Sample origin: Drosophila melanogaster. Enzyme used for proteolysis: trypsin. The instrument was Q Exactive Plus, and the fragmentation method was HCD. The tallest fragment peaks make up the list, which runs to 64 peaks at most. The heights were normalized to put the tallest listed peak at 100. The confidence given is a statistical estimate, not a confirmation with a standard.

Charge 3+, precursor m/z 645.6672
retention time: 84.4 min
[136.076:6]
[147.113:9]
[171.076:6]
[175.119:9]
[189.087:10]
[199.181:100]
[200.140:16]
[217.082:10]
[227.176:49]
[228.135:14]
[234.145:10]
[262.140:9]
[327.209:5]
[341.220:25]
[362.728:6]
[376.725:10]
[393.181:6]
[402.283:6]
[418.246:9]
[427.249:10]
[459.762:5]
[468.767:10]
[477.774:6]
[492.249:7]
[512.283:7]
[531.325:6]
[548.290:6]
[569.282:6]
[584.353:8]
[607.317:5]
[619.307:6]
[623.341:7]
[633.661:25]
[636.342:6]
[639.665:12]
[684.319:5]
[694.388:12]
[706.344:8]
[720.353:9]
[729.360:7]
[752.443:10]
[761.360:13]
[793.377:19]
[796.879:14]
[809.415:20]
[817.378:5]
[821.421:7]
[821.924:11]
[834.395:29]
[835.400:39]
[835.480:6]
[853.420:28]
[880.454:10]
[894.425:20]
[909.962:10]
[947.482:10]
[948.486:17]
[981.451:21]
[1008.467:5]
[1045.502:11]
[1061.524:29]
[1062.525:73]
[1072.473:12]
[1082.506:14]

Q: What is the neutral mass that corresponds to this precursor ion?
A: From (m/z − 1.00728) × 3 we get 1933.980 Da.

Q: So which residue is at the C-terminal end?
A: Lysine (K)

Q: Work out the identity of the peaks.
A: y1 +K 147.113, y2 +D 262.140, y3 +M 393.181, y4 +V 492.249, y6 +VD 706.344, y7 +S 793.377, y8 +T 894.425, y9 +S 981.451, y10 +T 1082.506, b5 584.353, b7 +PA 752.443, b7++ 376.725, b8++ +T 427.249, b9++ +T 477.774, b8-H2O 835.480, b8-H2O++ 418.246, b9-H2O++ 468.767, b10-H2O++ 512.283, prec-H2O+++ 639.665

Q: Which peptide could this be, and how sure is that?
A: KRGELPATTSTSVDVMDK (0.99)
Further peaks fit a co-eluting peptide: IININTNSGVDK/2 at m/z 644.35, with b2 227.176, b3 341.220, y6 619.307, y7 720.353, y8 834.395, y9 947.482, y10 1061.524